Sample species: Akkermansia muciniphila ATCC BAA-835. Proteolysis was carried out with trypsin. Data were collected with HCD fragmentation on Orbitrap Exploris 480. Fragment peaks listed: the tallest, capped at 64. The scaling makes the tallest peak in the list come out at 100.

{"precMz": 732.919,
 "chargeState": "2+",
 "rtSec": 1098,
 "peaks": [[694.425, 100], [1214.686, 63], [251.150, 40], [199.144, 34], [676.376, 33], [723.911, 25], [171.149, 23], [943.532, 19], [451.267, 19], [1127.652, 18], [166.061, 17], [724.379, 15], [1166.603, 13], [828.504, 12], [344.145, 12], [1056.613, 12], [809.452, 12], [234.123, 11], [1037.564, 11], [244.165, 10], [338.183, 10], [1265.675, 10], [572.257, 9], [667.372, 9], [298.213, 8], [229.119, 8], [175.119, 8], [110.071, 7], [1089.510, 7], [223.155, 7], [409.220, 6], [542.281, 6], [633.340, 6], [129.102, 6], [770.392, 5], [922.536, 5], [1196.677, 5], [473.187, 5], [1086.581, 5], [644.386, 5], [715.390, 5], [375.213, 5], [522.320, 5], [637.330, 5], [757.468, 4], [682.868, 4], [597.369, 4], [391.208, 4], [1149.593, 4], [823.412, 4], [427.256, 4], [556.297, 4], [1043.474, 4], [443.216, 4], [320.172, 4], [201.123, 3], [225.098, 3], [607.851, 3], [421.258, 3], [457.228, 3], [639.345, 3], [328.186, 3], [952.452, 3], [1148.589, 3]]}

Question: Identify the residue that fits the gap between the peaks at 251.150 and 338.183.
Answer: The spacing of 87.033 matches serine (S), whose residue mass is 87.032.

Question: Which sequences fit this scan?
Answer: IHSAIDALNAGVRK
Confidence: 99%

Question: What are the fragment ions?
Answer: y6 644.386; y7 757.468; y8 828.504; y9 943.532; y10 1056.613; y11 1127.652; y12 1214.686; y12++ 607.851; y13++ 676.376; b2 251.150; b3 338.183; b4 409.220; b6 637.330; y1-H2O 129.102; y12-H2O 1196.677; y13-H2O++ 667.372; b3-H2O 320.172; b4-H2O 391.208; a2 223.155; p-H2O++ 723.911; ID-CO internal 201.123; HS internal 225.098; ID internal 229.119; immonium H 110.071
Probable co-eluting peptide: FARHEAMAEFVR [z=2] - y1 175.119; b3 375.213; y3 421.258; y7 823.412; y8 952.452; b9 1043.474; y9 1089.510